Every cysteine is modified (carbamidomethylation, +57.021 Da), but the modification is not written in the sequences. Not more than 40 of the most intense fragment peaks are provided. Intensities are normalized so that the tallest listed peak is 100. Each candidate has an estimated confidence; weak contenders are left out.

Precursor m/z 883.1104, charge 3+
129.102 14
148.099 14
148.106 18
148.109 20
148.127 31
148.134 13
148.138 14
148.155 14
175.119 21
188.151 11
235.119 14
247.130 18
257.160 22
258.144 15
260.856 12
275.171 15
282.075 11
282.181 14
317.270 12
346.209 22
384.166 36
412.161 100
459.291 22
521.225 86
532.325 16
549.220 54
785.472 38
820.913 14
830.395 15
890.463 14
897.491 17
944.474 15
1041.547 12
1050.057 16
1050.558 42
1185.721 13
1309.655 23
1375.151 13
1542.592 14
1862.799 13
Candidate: (pyro)-QYHHPLAIHLDHHTKFDDIAQK
Posterior probability: 0.90
PTMs: cyclisation to pyroglutamate on the N-terminus
Formula: C121H175N35O33
Mass error: +0.1 ppm
Intensity explained: 51%
Bonds covered: 6 of 21
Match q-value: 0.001
Protein match: D-tagatose-1,6-bisphosphate aldolase subunit GatY (gatY, P0C8J6)
Location: 72-93
Species: Escherichia coli
Measured neutral mass: 2646.309 Da
Peak annotations: 412.161: b3, 521.225: a4, 549.220: b4, 384.166: a3, 346.209: y3, 257.160: y2-H2O, 459.291: y4, 532.325: internal PLAIH, 1050.057: y18++, 830.395: b7, 275.171: y2, 258.144: y2-NH3, 282.181: internal PLA, 129.102: y1-H2O, 1041.547: y18-NH3++

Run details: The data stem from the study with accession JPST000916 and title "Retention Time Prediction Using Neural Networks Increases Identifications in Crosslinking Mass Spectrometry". Sample: Escherichia coli. Sample conditions: material: Fanconi anaemia monoubiquitin ligase complex; extract: SCX fractionation; fraction: SCX 25 to 28. Cleavage enzyme: trypsin. Instrument used: Q Exactive.